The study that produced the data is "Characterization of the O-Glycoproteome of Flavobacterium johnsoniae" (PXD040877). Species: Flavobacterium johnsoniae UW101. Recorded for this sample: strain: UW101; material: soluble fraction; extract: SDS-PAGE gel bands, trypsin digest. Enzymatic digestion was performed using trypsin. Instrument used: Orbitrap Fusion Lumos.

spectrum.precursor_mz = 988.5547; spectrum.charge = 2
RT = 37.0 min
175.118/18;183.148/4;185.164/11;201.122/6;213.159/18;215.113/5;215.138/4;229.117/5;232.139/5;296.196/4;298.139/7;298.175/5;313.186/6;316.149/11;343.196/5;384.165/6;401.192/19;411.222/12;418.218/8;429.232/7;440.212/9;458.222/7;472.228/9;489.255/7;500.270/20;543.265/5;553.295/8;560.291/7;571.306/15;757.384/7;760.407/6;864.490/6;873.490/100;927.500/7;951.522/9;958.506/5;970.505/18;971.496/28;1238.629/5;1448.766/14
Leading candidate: IVLTTPLTADSPINE[+14.0157]HLK
Match probability: 35%
Observed mass: 1975.095 Da
Peak assignments:
m/z 864.49: y7
m/z 951.52: y8
m/z 1238.63: y11
m/z 1448.77: y13
m/z 213.16: b2
m/z 560.29: y10-H2O 2+
m/z 185.16: a2
m/z 298.18: SPI internal